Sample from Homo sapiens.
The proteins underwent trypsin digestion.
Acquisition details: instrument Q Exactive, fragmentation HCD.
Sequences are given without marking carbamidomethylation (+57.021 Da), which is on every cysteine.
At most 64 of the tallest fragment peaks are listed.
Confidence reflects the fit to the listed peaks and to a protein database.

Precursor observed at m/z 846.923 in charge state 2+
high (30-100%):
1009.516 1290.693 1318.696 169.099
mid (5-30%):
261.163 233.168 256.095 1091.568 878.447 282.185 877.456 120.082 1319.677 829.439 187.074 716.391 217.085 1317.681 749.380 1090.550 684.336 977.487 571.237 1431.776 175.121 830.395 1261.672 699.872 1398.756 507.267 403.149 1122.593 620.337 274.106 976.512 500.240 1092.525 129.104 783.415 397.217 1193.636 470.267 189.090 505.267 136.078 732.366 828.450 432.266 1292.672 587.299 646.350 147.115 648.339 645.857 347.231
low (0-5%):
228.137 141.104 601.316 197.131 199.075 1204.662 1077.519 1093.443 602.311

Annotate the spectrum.
147.12 y1 | 507.27 y4 | 783.42 y6 | 1009.52 y8 | 505.27 y8(2+) | 1122.59 y9 | 1193.64 y10 | 1290.69 y11 | 645.86 y11(2+) | 217.09 b2 | 274.11 b3 | 403.15 b4 | 571.24 b6 | 684.34 b7 | 129.10 y1-H2O | 199.08 b2-H2O | 256.10 b3-H2O | 189.09 a2 | 282.19 internal-PAI | 136.08 imm Y

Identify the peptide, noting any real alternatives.
DTGEPAIPEYISCLK (firm, 99%)

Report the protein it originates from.
Endoribonuclease LACTB2 (LACTB2, Q53H82), residues 46 to 60.

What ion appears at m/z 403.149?
The annotation at m/z 403.149 is b4, which stands for the first 4 residues (DTGE), charge 1+.

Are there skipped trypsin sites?
None were missed.